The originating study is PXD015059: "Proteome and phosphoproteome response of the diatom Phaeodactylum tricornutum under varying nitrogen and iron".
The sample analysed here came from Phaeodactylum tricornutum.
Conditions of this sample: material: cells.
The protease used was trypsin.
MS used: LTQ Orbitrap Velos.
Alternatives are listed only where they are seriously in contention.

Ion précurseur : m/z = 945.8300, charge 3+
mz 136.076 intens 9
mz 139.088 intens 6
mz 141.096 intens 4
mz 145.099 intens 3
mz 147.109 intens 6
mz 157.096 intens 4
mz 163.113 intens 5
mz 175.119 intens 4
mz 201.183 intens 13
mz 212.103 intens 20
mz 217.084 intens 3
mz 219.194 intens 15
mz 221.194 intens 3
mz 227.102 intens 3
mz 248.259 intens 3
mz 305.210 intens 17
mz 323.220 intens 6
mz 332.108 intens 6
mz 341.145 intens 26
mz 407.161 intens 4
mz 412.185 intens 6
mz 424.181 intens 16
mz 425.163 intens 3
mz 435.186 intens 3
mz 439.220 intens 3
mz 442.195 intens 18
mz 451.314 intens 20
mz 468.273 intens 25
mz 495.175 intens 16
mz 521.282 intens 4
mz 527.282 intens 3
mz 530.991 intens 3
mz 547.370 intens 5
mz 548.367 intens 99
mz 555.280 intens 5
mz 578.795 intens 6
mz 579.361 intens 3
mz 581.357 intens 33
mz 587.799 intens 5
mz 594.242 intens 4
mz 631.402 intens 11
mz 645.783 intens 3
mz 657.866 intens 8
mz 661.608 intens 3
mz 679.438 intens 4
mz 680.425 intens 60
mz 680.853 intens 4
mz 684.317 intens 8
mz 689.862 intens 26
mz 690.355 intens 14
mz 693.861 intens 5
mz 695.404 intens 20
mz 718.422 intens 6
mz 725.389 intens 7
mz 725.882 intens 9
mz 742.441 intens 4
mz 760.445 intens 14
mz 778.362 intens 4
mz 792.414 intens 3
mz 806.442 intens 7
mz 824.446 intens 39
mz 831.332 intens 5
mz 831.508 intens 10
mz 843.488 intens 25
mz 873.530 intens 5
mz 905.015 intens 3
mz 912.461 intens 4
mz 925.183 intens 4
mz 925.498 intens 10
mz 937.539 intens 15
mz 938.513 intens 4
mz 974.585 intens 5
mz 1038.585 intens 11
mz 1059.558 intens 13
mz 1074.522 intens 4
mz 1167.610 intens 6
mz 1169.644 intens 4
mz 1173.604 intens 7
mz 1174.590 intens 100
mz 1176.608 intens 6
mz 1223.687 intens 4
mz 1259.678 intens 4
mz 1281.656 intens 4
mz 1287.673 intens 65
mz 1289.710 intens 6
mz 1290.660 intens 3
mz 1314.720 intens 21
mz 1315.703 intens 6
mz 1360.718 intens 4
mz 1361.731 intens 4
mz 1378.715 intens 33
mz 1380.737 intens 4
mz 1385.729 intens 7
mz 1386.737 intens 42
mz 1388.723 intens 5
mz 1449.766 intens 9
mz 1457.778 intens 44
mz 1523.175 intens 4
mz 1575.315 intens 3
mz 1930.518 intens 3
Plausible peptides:
1. (+304.21)-YIVYTDDLVAPNETIEM(+15.99)PK(+304.21) (secure, 99%)
Modified residues: an iTRAQ 8-plex tag on the N-terminus, oxidation on M17 and an iTRAQ 8-plex tag on K19
Molecular formula: C114[13C]14H203N27[15N]2O40S
Mass error: -6.7 ppm
Matched intensity: 73%
Backbone bonds with an ion: 17 of 18
Neutral mass: 2834.468 Da
Peak annotations:
136.076  Y immonium
212.103  internal-PN
305.210  intact tag
332.108  internal-TDD
341.145  internal-PNE
442.195  internal-PNET
451.314  y1
468.273  b1
548.367  y2
581.357  b2
631.402  y3-CH4SO
657.866  y9-CH4SO^2
680.425  b3
680.853  y9-H2O^2
684.317  internal-PNETIE
689.862  y9^2
695.404  y3
725.389  y10^2
760.445  y4-CH4SO
806.442  y4-H2O
824.446  y4
843.488  b4
873.530  y5-CH4SO
937.539  y5
974.585  y6-CH4SO
1038.585  y6
1059.558  b6
1167.610  y7
1174.590  b7
1259.678  a8
1281.656  y8
1287.673  b8
1314.720  y9-CH4SO
1360.718  y9-H2O
1361.731  y9-H2O isotope
1378.715  y9
1386.737  b9
1449.766  y10
1457.778  b10